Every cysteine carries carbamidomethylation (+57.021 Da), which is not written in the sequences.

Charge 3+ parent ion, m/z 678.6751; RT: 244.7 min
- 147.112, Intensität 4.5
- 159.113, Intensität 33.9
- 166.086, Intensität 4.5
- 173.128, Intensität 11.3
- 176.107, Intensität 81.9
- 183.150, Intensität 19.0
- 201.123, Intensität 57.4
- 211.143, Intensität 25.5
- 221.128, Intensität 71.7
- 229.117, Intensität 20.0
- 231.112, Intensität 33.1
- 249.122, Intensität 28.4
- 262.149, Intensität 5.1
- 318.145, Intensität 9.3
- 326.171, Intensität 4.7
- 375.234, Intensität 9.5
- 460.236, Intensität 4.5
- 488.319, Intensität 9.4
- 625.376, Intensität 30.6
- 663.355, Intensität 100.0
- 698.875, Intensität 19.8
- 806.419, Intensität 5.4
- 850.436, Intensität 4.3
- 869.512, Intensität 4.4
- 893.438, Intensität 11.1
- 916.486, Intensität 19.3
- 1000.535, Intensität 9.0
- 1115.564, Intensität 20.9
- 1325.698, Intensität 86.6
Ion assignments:
262.149 → y2 +SR
375.234 → y3 +I
488.319 → y4 +L
625.376 → y5 +H
869.512 → y7 +ML
1000.535 → y8 +M
1115.564 → y9 +D
1325.698 → y11 +PL
663.355 → y11^2
698.875 → y12^2 +A
806.419 → y15^2 +GGT
893.438 → y17^2 +SS
249.122 → b2 +FT
231.112 → b2-H2O
318.145 → b3-H2O
221.128 → a2
173.128 → int. IS-CO
183.150 → int. PL-CO
201.123 → int. IS
211.143 → int. PL
229.117 → int. LD
326.171 → int. PLD
Top candidate: FTSSGGTAPLDMMLHLISR (confidence 99%)
Molecular formula: C88H144N24O27S2 | Precursor mass error: -1.9 ppm | Share of listed intensity explained: 79% | Bond coverage: 11 of 18 | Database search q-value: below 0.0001 | Source protein: AraC-family transcriptional regulator (gbdR, Q88R36) | Measured neutral mass: 2033.003 Da | Residues whose order the peaks leave open: F1-T2, G5-T7, P9-L10, M13-L14, S18-R19

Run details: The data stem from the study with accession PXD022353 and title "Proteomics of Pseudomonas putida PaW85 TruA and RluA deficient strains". organism=Pseudomonas putida KT2440. Conditions of this sample: strain: PaW85 (KT2440 isogenic); material: whole cells; genotype: wild type; medium: M9 glucose + casamino acids; time: mid-log phase. Protein digestion was performed with trypsin. The instrument was LTQ Orbitrap XL.